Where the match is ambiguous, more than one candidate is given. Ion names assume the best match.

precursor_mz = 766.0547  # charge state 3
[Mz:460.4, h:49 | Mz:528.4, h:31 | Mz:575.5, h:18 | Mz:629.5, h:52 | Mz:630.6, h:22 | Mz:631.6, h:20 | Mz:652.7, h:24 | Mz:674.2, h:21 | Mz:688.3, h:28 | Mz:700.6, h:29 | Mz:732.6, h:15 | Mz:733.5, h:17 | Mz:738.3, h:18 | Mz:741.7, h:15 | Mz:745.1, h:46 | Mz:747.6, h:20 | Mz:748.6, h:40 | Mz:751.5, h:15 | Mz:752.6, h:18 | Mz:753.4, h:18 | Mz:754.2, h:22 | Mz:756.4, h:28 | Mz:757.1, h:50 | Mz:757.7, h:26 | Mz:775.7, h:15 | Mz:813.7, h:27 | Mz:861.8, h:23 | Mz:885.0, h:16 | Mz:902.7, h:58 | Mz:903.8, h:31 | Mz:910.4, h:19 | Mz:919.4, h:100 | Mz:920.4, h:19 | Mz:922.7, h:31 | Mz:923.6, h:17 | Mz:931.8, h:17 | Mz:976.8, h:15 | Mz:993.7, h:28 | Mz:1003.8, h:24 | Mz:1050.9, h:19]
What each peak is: 460.4 = y4, 575.5 = y5, 775.7 = y7, 922.7 = y8, 993.7 = y9, 1050.9 = y18 2+, 700.6 = b6, 652.7 = b11 2+, 688.3 = b12 2+, 861.8 = b15 2+, 919.4 = b16 2+, 752.6 = b13-H2O 2+, 923.6 = y8 iso1
Best candidate: VPFLDKEFVDIAM[Oxidation]SIDPSEK (firm)
Modified residues: oxidation on M13
Molecular formula: C104H162N22O34S
Intensity explained: 36%
Neutral mass: 2295.142 Da

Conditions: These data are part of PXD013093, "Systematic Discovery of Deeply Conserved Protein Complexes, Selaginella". Species sampled: Selaginella moellendorffii. Recorded for this sample: run type: fraction series; material: green tissue; extract: native protein extract, size exclusion chromatography; fraction: SEC fraction 23. The enzyme used for digestion was trypsin. Mass spectrometer: Orbitrap Fusion Lumos. The fragment scans are low resolution (about ±0.5 m/z).